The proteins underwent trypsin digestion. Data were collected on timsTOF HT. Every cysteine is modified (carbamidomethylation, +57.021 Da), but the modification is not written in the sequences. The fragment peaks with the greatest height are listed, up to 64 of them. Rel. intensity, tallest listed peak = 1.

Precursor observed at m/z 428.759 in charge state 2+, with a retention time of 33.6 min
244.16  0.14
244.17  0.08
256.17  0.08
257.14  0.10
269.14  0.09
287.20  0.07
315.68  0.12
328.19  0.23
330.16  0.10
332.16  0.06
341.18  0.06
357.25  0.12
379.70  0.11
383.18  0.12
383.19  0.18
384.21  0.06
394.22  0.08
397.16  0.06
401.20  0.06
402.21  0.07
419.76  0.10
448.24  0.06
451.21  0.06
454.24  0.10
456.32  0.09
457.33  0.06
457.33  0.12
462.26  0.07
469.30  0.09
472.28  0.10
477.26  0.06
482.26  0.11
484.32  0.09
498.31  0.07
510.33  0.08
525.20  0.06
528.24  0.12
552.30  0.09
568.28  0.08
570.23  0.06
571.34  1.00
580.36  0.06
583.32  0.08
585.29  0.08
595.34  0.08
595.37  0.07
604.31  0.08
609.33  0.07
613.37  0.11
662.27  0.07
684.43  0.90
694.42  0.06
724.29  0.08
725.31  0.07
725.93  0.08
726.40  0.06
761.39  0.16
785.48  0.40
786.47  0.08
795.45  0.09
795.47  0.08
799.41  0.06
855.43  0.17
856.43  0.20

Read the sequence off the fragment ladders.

Precursor at m/z 428.759 and 2+, hence neutral mass 855.503 Da.

y ladder, read from the C-terminal end, beginning with water plus a proton (19.018):
y2 244.16: +225.14 = a gap that may be K + P (this step gives no order)
y3 357.25: +113.09 = L/I
y4 456.32: +99.07 = V
y5 571.34: +115.02 = D
y6 684.43: +113.09 = L/I
y7 785.48: +101.05 = T
Going from the last y ion to the whole peptide (MH+): 71.03 = A

That gives ATLDVL{225.14}; these steps do not settle the rest. L stands for leucine or isoleucine, which have the same mass.

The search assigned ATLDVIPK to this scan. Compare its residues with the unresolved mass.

PK weighs 225.148, for the gap of 225.14.
Calculated mass 855.507 Da; observed 855.503 Da.

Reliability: 90%
Peak assignments:
ion	m/z
y2	244.16
y3	357.25
y4	456.32
y5	571.34
y6	684.43
y7	785.48
b4	401.20
b4-H2O	383.19
b5-H2O	482.26
b6-H2O	595.34
internal-LDV	328.19
internal-TLD	330.16